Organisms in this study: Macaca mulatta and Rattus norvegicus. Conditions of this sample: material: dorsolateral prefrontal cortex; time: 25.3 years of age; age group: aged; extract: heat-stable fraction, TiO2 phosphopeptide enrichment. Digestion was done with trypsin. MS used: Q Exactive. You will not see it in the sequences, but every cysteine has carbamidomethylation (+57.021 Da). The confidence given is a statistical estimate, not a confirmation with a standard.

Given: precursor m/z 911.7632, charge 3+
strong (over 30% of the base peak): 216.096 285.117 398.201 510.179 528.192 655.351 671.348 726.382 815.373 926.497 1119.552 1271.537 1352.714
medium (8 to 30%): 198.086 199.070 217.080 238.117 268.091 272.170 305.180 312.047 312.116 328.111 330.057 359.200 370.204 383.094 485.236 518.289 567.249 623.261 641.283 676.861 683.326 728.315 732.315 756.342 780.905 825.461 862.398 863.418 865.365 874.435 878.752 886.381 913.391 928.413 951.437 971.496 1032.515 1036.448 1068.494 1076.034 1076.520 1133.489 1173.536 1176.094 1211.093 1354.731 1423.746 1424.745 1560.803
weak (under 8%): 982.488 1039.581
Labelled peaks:
y6	518.289
y7 +H	655.351
y8 +A	726.382
y9 +V	825.461
y10 +T	926.497
y11 +I	1039.581
y14 +PSE	1352.714
y14(2+)	676.861
y15 +A	1423.746
y16 +H	1560.803
y16(2+)	780.905
y21(2+)	1032.515
y22(2+) +S	1076.034
y23(2+) +S	1119.552
y24(2+) +L	1176.094
b2 +SQ	216.096
b3 +S[Phospho]	383.094
b2-H2O	198.086
b2-NH3	199.070
b3-H3PO4	285.117
b4-H3PO4	398.201
b5-H3PO4	485.236
TD internal	217.080
y15 isotope	1424.745
Likeliest peptide: SQS[Phospho]LSSTDSSIHAPSEITVAHGSGLGK [98%]
Mods: phosphorylation on S3
Chemical formula: C110H182N33O46P
Monoisotopic mass: 2732.2654 Da
Precursor error: +0.9 ppm
Share of listed intensity explained: 46%
Bonds covered: 14 of 26
Precursor neutral mass: 2732.268 Da
Order taken from the database: S1-Q2, T7-I11, P14-E16, G22-K27